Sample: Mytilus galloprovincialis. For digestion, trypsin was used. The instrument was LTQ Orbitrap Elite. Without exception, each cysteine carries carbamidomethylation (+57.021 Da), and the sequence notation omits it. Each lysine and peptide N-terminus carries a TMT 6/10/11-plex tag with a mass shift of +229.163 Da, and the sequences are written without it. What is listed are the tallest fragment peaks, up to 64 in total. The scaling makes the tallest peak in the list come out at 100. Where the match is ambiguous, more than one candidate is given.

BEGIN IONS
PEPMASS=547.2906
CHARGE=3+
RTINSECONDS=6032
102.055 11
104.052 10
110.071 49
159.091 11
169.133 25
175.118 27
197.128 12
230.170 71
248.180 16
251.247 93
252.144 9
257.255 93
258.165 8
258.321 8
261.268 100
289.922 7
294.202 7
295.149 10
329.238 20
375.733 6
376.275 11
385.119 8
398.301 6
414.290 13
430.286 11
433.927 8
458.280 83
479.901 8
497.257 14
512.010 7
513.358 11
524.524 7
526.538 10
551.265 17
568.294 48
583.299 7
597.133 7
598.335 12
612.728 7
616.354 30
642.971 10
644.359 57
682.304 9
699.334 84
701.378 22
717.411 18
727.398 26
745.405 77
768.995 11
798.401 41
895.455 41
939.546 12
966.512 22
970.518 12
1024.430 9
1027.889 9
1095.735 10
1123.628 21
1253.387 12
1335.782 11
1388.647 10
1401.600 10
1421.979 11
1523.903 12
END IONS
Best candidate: VEWTPVMAGQHR (prob. 99%)
Modified residues: only the fixed ones | Molecular formula: C70[13C]4H115N20[15N]O19S | Precursor error: -0.2 ppm | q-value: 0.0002 | From protein: Filamin (MGAL_10B000650, A0A8B6DL76)
What each peak is: 102.055 is Imm-E | 104.052 is Imm-M | 110.071 is Imm-H | 159.091 is Imm-W | 169.133 is int(PV-CO) | 175.118 is y1 | 197.128 is int(PV) | 230.170 is intact tag | 295.149 is y2-NH3 | 329.238 is b1 | 430.286 is a2 | 458.280 is b2 | 497.257 is y4 | 551.265 is y5-NH3 | 568.294 is y5 | 644.359 is b3 | 682.304 is y6-NH3 | 699.334 is y6 | 717.411 is a4 | 727.398 is b4-H2O | 745.405 is b4 | 798.401 is y7 | 895.455 is y8